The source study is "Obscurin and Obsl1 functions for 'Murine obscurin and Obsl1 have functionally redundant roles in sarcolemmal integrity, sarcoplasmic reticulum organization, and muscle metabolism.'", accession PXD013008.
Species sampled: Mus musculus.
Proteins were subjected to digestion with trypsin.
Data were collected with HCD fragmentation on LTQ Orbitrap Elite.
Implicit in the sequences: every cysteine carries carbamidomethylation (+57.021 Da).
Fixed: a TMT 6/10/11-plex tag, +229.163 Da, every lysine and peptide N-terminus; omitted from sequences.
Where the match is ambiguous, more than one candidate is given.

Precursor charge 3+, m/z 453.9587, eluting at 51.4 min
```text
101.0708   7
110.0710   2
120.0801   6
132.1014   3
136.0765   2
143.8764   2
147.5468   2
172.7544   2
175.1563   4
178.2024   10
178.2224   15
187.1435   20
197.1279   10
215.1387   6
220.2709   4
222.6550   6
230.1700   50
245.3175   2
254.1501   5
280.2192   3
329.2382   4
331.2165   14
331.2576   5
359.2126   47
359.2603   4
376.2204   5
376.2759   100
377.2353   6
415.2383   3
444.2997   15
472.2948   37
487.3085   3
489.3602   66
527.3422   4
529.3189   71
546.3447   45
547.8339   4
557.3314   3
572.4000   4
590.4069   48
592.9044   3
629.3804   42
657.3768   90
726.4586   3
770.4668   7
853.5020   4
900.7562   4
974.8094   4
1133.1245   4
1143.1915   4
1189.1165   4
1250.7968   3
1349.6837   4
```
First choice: EIGQITLK
Estimated probability: 99%
Formula: C56[13C]8H112N12[15N]2O17
Precursor error: +0.3 ppm
Share of listed intensity explained: 77%
Source protein: SH3 and cysteine-rich domain-containing protein 3 (Stac3, Q8BZ71)
Position in protein: 318-325
Taxon: Mus musculus
Precursor neutral mass: 1358.854 Da
Order taken from the database: none
Assignments:
- y_1, 376.2759
- b_4, 657.3768
- b_3, 529.3189
- y_2, 489.3602
- intact tag, 230.1700
- y_3, 590.4069
- b_1, 359.2126
- a_4, 629.3804
- b_2, 472.2948
- int. IT-28, 187.1435
- a_2, 444.2997
- a_1, 331.2165
- int. IT-18, 197.1279
- b_5, 770.4668
- Imm-Q, 101.0708
- int. IT, 215.1387
- b_6-18, 853.5020
- y_3-18, 572.4000